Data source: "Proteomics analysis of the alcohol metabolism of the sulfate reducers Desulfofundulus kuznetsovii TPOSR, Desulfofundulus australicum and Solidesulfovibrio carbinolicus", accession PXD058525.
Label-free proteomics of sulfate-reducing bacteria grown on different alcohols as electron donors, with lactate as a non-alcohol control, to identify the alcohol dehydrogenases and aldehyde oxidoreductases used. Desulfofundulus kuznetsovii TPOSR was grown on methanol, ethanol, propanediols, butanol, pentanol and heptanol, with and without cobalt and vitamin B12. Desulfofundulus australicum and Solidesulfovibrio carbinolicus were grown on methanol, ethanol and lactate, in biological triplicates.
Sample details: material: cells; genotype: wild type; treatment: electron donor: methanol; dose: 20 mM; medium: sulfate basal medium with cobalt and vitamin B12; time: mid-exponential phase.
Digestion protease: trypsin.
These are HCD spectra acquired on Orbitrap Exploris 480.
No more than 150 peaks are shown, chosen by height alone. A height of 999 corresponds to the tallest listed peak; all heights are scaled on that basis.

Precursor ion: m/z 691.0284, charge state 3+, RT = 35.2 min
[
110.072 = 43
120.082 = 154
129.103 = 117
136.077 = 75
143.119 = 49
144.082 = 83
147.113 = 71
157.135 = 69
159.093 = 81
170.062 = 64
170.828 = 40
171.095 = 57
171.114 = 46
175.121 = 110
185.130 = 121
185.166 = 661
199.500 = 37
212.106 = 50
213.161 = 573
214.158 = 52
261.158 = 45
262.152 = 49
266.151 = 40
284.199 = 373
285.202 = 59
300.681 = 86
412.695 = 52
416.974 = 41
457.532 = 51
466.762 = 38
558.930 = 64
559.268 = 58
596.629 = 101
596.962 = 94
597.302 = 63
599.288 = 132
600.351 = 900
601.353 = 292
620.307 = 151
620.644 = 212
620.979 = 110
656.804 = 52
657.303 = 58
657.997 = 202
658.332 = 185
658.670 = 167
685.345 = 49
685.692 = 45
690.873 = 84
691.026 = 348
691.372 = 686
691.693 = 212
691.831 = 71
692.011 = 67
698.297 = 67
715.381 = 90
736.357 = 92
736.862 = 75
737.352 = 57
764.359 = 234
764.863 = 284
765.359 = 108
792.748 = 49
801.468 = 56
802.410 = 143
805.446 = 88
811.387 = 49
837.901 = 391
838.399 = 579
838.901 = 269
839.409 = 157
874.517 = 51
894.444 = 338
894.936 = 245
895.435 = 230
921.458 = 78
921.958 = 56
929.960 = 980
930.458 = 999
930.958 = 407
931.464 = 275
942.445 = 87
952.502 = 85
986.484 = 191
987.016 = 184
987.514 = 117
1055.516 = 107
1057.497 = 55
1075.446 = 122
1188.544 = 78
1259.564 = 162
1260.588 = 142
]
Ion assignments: 175.12 is y1 +R | 262.15 is y2 +S | 600.35 is y5 +PQI | 300.68 is y5 2+ | 715.38 is y6 +D | 802.41 is y7 +S | 599.29 is y10 2+ +MLE[Cation:Na] | 656.80 is y11 2+ +D | 764.36 is y13 2+ +SK | 837.90 is y14 2+ +F | 894.44 is y15 2+ +L | 596.63 is y15 3+ | 929.96 is y16 2+ +A | 620.31 is y16 3+ | 986.48 is y17 2+ +L | 213.16 is b2 +VL | 284.20 is b3 +A | 874.52 is b8 | 736.36 is b13 2+ | 921.46 is y16-NH3 2+ | 185.17 is a2 | 685.35 is parent-NH3 3+ | 691.03 is parent 3+ | 157.14 is LA-CO internal | 185.13 is LA internal | 120.08 is imm F | 285.20 is b3 isotope | 596.96 is y15 3+ isotope | 597.30 is y15 3+ 2nd isotope | 601.35 is y5 isotope | 620.64 is y16 3+ isotope | 620.98 is y16 3+ 2nd isotope | 657.30 is y11 2+ isotope | 736.86 is b13 2+ isotope | 764.86 is y13 2+ isotope | 765.36 is y13 2+ 2nd isotope | 838.40 is y14 2+ isotope | 838.90 is y14 2+ 2nd isotope | 839.41 is y14 2+ 3rd isotope | 921.96 is y16-NH3 2+ isotope | 930.46 is y16 2+ isotope | 930.96 is y16 2+ 2nd isotope | 931.46 is y16 2+ 3rd isotope
Proposed peptides:
* VLALFSKDMLESDPQISR and a sodium ion in place of a proton (+21.982 Da), position not fixed by the fragments, 90%
Measured neutral mass: 2070.063 Da